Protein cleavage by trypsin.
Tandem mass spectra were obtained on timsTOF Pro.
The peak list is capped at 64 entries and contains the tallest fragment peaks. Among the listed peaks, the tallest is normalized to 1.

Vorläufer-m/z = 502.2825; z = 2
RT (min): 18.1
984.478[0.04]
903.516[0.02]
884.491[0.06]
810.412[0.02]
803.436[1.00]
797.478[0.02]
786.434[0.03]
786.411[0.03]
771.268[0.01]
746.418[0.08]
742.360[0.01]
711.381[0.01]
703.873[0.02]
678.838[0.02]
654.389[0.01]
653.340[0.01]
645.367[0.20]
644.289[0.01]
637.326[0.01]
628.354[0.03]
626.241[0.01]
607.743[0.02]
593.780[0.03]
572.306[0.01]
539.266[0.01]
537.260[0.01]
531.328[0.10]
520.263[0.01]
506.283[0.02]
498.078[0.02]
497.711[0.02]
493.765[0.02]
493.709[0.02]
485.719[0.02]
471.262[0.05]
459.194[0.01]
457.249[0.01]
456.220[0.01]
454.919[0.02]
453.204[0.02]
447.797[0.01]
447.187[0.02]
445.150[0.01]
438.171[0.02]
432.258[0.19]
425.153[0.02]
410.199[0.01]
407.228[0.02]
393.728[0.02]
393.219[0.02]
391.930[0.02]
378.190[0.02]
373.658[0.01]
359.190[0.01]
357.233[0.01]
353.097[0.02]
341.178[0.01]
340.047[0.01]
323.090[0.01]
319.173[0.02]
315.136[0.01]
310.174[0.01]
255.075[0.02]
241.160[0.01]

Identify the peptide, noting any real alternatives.
TVGTNVISGR (confidence 99%)

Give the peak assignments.
y3+ 319.17, b4-H2O+ 341.18, b4+ 359.19, y8-H2O++ 393.22, y4+ 432.26, precursor-NH3++ 493.77, y5+ 531.33, b6+ 572.31, y6+ 645.37, y7+ 746.42, y8-NH3+ 786.41, y8+ 803.44, y9-H2O+ 884.49

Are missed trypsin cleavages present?
Zero.